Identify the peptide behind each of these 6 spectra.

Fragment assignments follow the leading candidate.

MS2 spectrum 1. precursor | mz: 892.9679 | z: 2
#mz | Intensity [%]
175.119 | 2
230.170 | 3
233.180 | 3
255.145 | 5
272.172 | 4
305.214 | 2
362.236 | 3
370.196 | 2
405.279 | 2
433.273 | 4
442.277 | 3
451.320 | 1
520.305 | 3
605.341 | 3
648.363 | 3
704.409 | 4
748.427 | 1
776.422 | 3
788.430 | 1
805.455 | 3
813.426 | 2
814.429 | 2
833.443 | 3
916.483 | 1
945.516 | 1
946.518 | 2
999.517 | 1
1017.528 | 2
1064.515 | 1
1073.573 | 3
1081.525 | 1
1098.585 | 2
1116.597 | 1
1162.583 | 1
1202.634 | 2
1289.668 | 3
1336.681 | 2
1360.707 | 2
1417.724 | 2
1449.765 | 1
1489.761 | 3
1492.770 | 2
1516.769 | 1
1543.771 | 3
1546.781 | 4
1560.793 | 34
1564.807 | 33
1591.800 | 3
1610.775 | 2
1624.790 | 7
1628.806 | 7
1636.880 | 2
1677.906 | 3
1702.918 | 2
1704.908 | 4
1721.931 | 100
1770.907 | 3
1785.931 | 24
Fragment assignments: 175.119 = y1 | 255.145 = y2-NH3 | 272.172 = y2 | 305.214 = whole tag | 362.236 = b1 | 405.279 = a2 | 433.273 = b2 | 442.277 = y4 | 520.305 = b3 | 605.341 = y5 | 648.363 = b4 | 704.409 = y6 | 748.427 = a5 | 776.422 = b5 | 788.430 = y7-NH3 | 805.455 = y7 | 833.443 = b6 | 916.483 = b7-CH4SO | 945.516 = y9-CH4SO | 1017.528 = b8-CH4SO | 1073.573 = y10-CH4SO | 1081.525 = b8 | 1116.597 = b9-CH4SO | 1162.583 = b9-H2O | 1336.681 = b11-CH4SO | 1449.765 = b12-CH4SO
Best candidate: [TMTpro]-GASQQGM[Oxidation]TVYGLPR (99%)
Precursor mass error: +0.0 ppm
Cleavages seen: 12 of 13
Source protein: Calponin (CNN1, A0A9F2NI02)
Order taken from the database: G11-L12

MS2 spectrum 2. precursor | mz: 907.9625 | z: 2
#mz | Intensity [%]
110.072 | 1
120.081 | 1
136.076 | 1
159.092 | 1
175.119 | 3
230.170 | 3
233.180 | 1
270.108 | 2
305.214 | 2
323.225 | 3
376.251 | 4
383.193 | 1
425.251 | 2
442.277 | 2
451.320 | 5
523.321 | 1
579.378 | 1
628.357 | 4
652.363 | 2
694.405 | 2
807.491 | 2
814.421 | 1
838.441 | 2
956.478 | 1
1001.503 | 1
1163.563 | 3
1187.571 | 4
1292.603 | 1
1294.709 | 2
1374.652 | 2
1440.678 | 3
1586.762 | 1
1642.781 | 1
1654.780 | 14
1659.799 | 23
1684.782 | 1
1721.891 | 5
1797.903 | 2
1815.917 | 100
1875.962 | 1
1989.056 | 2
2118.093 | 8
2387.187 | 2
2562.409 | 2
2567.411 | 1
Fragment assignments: 120.081 = immonium F | 136.076 = immonium Y | 159.092 = immonium W | 175.119 = y1 | 305.214 = whole tag | 376.251 = b1 | 425.251 = y4-NH3 | 442.277 = y4 | 523.321 = b2 | 628.357 = y5 | 652.363 = b3 | 814.421 = y7 | 838.441 = b4 | 1001.503 = b5 | 1163.563 = y9 | 1187.571 = b7 | 1292.603 = y10
Best candidate: [TMTpro]-AFEWYGEWPGLR (90%)
Precursor mass error: -0.4 ppm
Cleavages seen: 8 of 11
Source protein: eEF1A lysine and N-terminal methyltransferase (METTL13, A0A9F2R1R5)
Order taken from the database: G6-E7, P9-L11

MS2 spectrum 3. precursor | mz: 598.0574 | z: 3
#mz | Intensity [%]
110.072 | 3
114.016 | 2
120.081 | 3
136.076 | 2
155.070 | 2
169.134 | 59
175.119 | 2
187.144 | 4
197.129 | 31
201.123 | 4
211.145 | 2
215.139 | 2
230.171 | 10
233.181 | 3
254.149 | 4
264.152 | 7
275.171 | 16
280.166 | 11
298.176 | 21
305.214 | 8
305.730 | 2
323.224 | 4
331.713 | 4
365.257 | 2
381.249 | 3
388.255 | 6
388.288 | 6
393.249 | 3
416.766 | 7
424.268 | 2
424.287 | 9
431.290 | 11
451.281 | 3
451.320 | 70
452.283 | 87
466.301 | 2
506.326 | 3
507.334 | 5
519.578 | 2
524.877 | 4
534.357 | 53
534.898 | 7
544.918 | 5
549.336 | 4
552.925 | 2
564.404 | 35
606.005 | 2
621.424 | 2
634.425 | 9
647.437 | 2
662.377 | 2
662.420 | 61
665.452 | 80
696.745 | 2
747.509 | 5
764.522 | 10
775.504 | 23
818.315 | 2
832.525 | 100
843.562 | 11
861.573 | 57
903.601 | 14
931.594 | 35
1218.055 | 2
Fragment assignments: 120.081 = immonium F | 169.134 = int. VP-CO | 187.144 = int. TI-CO | 197.129 = int. VP | 201.123 = int. VT | 211.145 = int. PL | 215.139 = int. TI | 254.149 = int. GVP | 280.166 = int. PVT-H2O | 298.176 = int. PVT | 305.214 = whole tag | 381.249 = int. PLLG | 424.287 = a1 | 431.290 = y5²⁺ | 451.320 = y1 | 452.283 = b1 | 549.336 = b2 | 564.404 = y2 | 634.425 = a3 | 647.437 = y3-H2O | 662.420 = b3 | 665.452 = y3 | 747.509 = a4 | 764.522 = y4 | 775.504 = b4 | 832.525 = b5 | 843.562 = y5-H2O | 861.573 = y5 | 903.601 = a6 | 931.594 = b6
Best candidate: [TMTpro]-FPLLGVPVTIK[TMTpro] (99%)
Precursor mass error: -0.9 ppm
Cleavages seen: 10 of 10
Source protein: Fatty-acid amide hydrolase 2 (FAAH2, A0A9F2KU64)
Order taken from the database: none

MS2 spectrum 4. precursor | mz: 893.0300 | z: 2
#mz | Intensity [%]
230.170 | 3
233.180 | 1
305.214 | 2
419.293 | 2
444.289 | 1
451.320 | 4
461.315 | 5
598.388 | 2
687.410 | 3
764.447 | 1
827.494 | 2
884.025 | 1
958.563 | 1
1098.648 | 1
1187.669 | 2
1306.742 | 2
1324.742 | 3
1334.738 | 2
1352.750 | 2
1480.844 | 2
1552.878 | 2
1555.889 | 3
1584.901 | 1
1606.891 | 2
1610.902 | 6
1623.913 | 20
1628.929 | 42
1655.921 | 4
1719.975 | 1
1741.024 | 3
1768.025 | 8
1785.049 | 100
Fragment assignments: 305.214 = whole tag | 451.320 = y1 | 461.315 = b1 | 598.388 = y2 | 687.410 = b3 | 827.494 = y4 | 884.025 = p-H2O²⁺ | 958.563 = b6 | 1098.648 = y7 | 1187.669 = b8 | 1306.742 = y9-H2O | 1324.742 = y9 | 1334.738 = b9 | 1785.049 = p
Best candidate: [TMTpro]-RPETAVTQFK[TMTpro] (85%); alternatively [TMTpro]-RPETVATQFK[TMTpro] (5%)
Precursor mass error: +0.7 ppm
Cleavages seen: 5 of 9
Source protein: Unconventional myosin-Ic (MYO1C, A0A9F2R652)
Order taken from the database: P2-E3, T4-V6, T7-Q8

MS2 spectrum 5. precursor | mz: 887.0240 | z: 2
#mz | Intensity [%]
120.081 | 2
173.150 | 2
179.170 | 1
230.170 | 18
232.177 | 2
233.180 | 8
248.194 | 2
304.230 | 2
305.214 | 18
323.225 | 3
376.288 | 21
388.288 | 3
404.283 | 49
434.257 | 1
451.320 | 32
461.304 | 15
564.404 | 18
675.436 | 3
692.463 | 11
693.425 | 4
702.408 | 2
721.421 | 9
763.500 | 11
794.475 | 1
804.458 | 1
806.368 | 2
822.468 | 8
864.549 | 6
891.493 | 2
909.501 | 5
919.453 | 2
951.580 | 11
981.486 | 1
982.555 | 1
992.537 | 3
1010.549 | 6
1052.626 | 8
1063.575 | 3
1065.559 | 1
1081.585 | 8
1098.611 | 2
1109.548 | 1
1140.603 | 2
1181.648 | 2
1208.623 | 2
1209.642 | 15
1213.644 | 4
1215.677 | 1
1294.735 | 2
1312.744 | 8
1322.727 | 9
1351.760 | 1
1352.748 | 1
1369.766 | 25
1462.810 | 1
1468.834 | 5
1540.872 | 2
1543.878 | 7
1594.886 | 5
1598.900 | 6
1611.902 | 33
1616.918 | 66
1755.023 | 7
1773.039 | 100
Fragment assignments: 305.214 = whole tag | 376.288 = a1 | 404.283 = b1 | 451.320 = y1 | 461.304 = b2 | 564.404 = y2 | 675.436 = y3-NH3 | 692.463 = y3 | 693.425 = a4 | 721.421 = b4 | 763.500 = y4 | 794.475 = a5 | 804.458 = b5-H2O | 822.468 = b5 | 864.549 = y5 | 891.493 = b6-H2O | 909.501 = b6 | 951.580 = y6 | 982.555 = a7 | 992.537 = b7-H2O | 1010.549 = b7 | 1052.626 = y7 | 1063.575 = b8-H2O | 1081.585 = b8 | 1181.648 = a9 | 1209.642 = b9 | 1294.735 = y9-H2O | 1312.744 = y9 | 1322.727 = b10 | 1351.760 = y10-H2O | 1352.748 = y10-NH3 | 1369.766 = y10 | 1773.039 = p
Best candidate: [TMTpro]-VGPYTSTAQLK[TMTpro] (99%)
Precursor mass error: +0.3 ppm
Cleavages seen: 9 of 10
Source protein: Obscurin-like (LOC103050996, A0A9F5N7B2)
Order taken from the database: P3-Y4

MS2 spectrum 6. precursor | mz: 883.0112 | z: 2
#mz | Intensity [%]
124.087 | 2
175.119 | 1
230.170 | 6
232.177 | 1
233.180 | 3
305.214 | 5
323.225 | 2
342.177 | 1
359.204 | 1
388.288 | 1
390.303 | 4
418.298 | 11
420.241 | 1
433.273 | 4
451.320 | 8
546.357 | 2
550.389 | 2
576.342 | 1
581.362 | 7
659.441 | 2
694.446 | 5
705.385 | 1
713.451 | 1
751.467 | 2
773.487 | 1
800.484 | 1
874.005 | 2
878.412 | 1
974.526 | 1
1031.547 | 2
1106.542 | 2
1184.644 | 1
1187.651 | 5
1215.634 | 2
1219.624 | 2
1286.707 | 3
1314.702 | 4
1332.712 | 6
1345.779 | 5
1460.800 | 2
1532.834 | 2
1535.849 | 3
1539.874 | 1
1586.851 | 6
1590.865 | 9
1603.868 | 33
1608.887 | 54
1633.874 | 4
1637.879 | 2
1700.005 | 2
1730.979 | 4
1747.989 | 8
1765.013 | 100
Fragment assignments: 305.214 = whole tag | 420.241 = b1 | 451.320 = y1 | 550.389 = y2 | 576.342 = b2 | 705.385 = b3 | 713.451 = y3 | 800.484 = y4 | 874.005 = p-H2O²⁺ | 1215.634 = b7 | 1286.707 = a8 | 1314.702 = b8 | 1345.779 = y8 | 1765.013 = p
Best candidate: [TMTpro]-DRELFSYVK[TMTpro] (90%)
Precursor mass error: +0.6 ppm
Cleavages seen: 7 of 8
Source protein: NADH dehydrogenase [ubiquinone] 1 subunit C2 (NDUFC2, A0A9F2RDT3)
Order taken from the database: L4-F5

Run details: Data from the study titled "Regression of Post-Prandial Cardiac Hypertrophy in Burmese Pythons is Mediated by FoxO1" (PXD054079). organism=Python bivittatus. Proteolytic enzyme: trypsin. Acquired on Q Exactive HF-X. Charge deconvolution was applied to those fragments whose charge was readable.